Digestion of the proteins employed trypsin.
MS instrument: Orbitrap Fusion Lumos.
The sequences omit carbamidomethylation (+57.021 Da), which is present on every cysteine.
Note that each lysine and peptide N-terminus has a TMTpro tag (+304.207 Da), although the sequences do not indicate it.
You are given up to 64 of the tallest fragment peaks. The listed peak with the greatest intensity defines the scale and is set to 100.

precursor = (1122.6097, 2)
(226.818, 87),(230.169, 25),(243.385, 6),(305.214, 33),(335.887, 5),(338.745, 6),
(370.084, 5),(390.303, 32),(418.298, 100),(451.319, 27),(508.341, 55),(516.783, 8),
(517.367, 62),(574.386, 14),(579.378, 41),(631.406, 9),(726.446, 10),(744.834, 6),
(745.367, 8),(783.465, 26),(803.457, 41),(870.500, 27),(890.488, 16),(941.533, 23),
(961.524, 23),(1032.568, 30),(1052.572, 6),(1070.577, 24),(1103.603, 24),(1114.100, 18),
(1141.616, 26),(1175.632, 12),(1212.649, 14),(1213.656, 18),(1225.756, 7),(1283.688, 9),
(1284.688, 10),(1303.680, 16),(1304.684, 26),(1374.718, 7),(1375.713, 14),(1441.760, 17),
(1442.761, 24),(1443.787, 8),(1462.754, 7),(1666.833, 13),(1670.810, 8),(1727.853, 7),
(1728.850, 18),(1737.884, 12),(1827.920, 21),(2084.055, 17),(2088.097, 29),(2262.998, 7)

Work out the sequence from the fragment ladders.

The 2+ precursor at m/z 1122.6097 corresponds to a neutral mass of 2243.205 Da.

y series from the C-terminal end, starting value H2O + H+ (19.018):
y1 451.319: +432.301 = K(+304.21)
y2 508.341: +57.022 = G
y3 579.378: +71.037 = A
y4 726.446: +147.068 = F
y5 783.465: +57.019 = G
y6 870.500: +87.035 = S
y7 941.533: +71.033 = A
y8 1070.577: +129.044 = E
y9 1141.616: +71.039 = A
y10 1212.649: +71.033 = A
y11 1283.688: +71.039 = A
y13 1441.760: +158.072 = a gap that could be A + S, or G + T
y ion 1727.853: +286.093 = an unassigned stretch
Delta mass, final y ion to intact peptide (MH+): 516.36 = a gap that could be L/I + V, after taking off the terminal +304.21

b ladder (N-terminus first), start = proton (1.007):
b1 418.298: +417.291 = L/I with the terminal +304.21
b2 517.367: +99.069 = V
b3 574.386: +57.019 = G
b4 631.406: +57.020 = G
b6 803.457: +172.051 = a gap that could be D + G
b7 890.488: +87.031 = S
b8 961.524: +71.036 = A
b9 1032.568: +71.044 = A
b10 1103.603: +71.035 = A
b12 1303.680: +200.077 = a gap that could be A + E
b13 1374.718: +71.038 = A

That gives LVGG[gap 172.051]SAAAAEASGFAGK; these steps do not settle the rest. I and L are not distinguished.

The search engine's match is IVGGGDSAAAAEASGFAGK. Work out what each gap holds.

- GD: calculated 172.048, observed 172.051
Its calculated mass is 2243.204 Da, and the precursor gives 2243.205.

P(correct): 99%
Peaks accounted for:
tag ion 305.214
a1 390.303
b1 418.298
y1 451.319
y2 508.341
b2 517.367
b3 574.386
y3 579.378
b4 631.406
y4 726.446
y5 783.465
b6 803.457
y6 870.500
b7 890.488
y7 941.533
b8 961.524
b9 1032.568
y8-18 1052.572
y8 1070.577
b10 1103.603
precursor-17^2+ 1114.100
y9 1141.616
y10 1212.649
y10 isotope 1213.656
y11 1283.688
y11 isotope 1284.688
b12 1303.680
b12 isotope 1304.684
b13 1374.718
y13 1441.760
y13 isotope 1442.761
y17 1727.853